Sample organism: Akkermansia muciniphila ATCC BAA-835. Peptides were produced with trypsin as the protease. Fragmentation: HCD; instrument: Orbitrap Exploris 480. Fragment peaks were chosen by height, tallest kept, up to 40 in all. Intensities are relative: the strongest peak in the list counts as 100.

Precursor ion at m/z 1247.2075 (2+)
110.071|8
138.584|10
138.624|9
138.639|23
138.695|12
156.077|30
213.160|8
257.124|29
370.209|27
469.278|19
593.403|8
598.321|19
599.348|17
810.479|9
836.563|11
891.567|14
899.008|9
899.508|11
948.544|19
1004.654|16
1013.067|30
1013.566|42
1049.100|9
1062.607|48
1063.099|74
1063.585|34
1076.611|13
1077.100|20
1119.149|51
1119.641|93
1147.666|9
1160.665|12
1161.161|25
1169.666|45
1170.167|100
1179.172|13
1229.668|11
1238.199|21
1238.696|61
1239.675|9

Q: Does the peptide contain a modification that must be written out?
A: No reportable modification.

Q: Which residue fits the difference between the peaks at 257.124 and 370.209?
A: The gap amounts to 113.085; the matching residue is leucine or isoleucine (L/I) at residue mass 113.084.

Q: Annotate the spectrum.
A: 156.077 [y1 +H]; 257.124 [y2 +T]; 370.209 [y3 +L]; 469.278 [y4 +V]; 598.321 [y5 +E]; 810.479 [y7 +LV]; 899.508 [y15 2+]; 1076.611 [y18 2+ +TRP]; 213.160 [b2 +IV]; 599.348 [b5 +ETR]; 899.008 [b15 2+]; 948.544 [b16 2+ +V]; 1013.067 [b17 2+ +E]; 1062.607 [b18 2+ +V]; 1119.149 [b19 2+ +L]; 1169.666 [b20 2+ +T]; 1160.665 [b20-H2O 2+]; 1161.161 [b20-NH3 2+]; 1238.199 [precursor-H2O 2+]; 1238.696 [precursor-NH3 2+]; 110.071 [imm H]; 1013.566 [b17 2+ isotope]; 1170.167 [b20 2+ isotope]

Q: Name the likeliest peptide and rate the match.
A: IVETRPLSKLKCWELVEVLTH (0.99)

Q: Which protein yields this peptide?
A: Small ribosomal subunit protein uS17 (rpsQ, B2UMT0), residues 70 to 90.

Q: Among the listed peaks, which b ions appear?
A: b2, b5, b15, b16, b17, b18, b19 and b20.